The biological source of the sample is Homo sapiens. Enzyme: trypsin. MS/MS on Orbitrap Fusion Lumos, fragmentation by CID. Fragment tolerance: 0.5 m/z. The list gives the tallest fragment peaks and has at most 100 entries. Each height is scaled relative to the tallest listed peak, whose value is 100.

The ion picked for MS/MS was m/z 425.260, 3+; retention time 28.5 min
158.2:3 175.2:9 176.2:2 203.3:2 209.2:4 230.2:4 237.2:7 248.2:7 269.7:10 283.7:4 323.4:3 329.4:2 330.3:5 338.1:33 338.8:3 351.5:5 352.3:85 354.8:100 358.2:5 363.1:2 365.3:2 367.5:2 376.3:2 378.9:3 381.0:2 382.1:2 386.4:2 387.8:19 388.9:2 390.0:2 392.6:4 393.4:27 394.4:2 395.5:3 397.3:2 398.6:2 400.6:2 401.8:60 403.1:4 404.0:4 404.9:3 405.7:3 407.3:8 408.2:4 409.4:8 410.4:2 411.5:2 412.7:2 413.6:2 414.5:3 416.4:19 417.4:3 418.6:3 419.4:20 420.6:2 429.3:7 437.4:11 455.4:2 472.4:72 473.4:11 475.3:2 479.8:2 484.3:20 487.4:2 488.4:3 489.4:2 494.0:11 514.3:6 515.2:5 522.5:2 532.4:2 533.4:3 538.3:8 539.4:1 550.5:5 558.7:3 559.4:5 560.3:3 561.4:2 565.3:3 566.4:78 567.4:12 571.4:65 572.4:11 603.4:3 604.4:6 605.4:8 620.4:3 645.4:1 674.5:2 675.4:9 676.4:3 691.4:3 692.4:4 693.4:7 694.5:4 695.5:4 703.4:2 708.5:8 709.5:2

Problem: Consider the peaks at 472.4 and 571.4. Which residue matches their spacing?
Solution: Peak-to-peak difference 99.0; matches valine (V), residue mass 99.1.

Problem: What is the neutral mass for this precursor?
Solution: A neutral mass of 1272.758 Da follows from (m/z − 1.00728) × 3.

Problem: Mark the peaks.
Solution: 175.2 is y1 | 472.4 is y4 | 571.4 is y5 | 708.5 is y6 | 354.8 is y6 2+ | 429.3 is b2 | 566.4 is b3 | 703.4 is b4 | 352.3 is b4 2+ | 401.8 is b5 2+ | 437.4 is b6 2+ | 494.0 is b7 2+ | 330.3 is a1 | 419.4 is precursor-H2O 3+ | 473.4 is y4 M+1 | 567.4 is b3 M+1 | 572.4 is y5 M+1 | 709.5 is y6 M+1

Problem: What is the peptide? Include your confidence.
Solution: [TMT6plex]-QAHHVALLR (prob. 99%)

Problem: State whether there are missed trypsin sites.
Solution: No.

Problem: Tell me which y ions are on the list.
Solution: y1, y4, y5 and y6.

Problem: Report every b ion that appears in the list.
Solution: b2, b3, b4, b5, b6 and b7.

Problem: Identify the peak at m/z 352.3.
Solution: The peak at m/z 352.3 comes from b4 2+, that is, the first 4 residues (QAHH), charge 2+.